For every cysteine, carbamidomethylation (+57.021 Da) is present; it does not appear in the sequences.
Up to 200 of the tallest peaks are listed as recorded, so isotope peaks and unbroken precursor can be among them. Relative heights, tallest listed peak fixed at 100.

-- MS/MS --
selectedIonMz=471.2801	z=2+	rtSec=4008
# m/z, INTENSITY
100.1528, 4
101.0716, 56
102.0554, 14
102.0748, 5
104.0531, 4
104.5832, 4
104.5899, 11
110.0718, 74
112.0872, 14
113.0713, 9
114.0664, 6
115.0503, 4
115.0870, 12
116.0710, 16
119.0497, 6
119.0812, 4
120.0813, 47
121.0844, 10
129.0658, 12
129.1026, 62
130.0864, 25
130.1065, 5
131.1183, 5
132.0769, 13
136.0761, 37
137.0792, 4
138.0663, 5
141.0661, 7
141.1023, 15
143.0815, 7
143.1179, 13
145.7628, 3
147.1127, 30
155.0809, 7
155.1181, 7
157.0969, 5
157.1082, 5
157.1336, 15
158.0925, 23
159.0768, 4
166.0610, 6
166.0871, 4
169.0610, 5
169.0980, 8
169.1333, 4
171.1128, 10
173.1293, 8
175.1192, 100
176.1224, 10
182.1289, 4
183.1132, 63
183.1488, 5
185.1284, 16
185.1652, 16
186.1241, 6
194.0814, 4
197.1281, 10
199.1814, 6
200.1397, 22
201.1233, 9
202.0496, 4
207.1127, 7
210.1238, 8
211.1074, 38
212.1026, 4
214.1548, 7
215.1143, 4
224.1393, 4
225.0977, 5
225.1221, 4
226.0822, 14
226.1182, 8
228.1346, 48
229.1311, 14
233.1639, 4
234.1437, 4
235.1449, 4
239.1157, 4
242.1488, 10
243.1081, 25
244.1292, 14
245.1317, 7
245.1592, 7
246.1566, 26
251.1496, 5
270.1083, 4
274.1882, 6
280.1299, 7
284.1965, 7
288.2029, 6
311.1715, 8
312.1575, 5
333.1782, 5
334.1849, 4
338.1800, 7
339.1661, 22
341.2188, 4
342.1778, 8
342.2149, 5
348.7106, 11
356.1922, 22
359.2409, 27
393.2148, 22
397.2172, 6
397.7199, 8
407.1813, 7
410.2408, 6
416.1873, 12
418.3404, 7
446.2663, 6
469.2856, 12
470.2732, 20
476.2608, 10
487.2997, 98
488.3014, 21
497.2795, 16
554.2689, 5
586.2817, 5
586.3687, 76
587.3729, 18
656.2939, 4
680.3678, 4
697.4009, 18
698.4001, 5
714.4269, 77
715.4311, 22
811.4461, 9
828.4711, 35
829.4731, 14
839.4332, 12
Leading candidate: LNQVQLAR
ID confidence: 0.99
Elemental formula: C40H72N14O12; Monoisotopic mass: 940.5454 Da; Precursor error: +0.2 ppm; Matched intensity: 45%; Cleavages seen: 7 of 7; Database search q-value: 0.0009; Species: Bordetella bronchiseptica; Neutral mass: 940.546 Da; Residues the ladder does not order: none
Explained peaks: 101.0716 Imm-Q, 102.0748 Imm-Q 13C, 112.0872 Imm-R-NH3, 157.1082 y1-H2O, 158.0925 y1-NH3, 175.1192 y1, 176.1224 y1 13C, 200.1397 a2, 210.1238 b2-H2O, 211.1074 b2-NH3, 228.1346 b2, 229.1311 y2-NH3, 246.1566 y2, 338.1800 b3-H2O, 339.1661 b3-NH3, 341.2188 internal VQL, 342.1778 internal NQV, 342.2149 y3-NH3, 356.1922 b3, 359.2409 y3, 469.2856 y4-H2O, 487.2997 y4, 488.3014 y4 13C, 586.3687 y5, 587.3729 y5 13C, 697.4009 y6-NH3, 698.4001 y6-NH3 13C, 714.4269 y6, 715.4311 y6 13C, 811.4461 y7-NH3, 828.4711 y7, 829.4731 y7 13C

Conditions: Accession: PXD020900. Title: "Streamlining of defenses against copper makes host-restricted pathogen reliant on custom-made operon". The specimen is from Bordetella bronchiseptica. Sample conditions: material: cells; medium: Stainer-Scholte medium. Digestion enzyme: trypsin. Tandem mass spectra were obtained on Q Exactive.